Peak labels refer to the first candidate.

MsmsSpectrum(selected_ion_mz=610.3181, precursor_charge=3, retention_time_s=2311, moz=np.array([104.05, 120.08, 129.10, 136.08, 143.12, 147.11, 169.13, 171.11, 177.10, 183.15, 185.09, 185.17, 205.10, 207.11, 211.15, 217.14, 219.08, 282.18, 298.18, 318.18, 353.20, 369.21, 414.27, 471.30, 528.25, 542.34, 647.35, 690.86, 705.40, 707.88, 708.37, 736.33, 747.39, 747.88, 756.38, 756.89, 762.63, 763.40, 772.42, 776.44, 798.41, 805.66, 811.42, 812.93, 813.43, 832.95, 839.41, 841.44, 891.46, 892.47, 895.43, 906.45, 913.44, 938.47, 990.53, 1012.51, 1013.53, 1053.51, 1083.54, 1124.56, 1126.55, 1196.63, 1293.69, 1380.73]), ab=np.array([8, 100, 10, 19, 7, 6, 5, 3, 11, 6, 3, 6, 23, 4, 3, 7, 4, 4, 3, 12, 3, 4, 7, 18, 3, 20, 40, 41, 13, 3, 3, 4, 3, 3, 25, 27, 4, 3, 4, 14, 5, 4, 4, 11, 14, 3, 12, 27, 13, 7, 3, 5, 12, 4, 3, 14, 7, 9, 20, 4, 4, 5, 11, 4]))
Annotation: no assignments
Leading candidate: unknown
Observed mass: 1827.932 Da

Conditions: Origin (species): Acididesulfobacillus acetoxydans. The sample: strain: DSM 29876; material: cells; medium: anoxic basal medium with glycerol and yeast extract; time: mid-exponential phase; treatment: nitrate as electron acceptor (20 mM nitrate). Proteins were proteolysed with trypsin. MS instrument: Orbitrap Exploris 480 | fragmentation: HCD.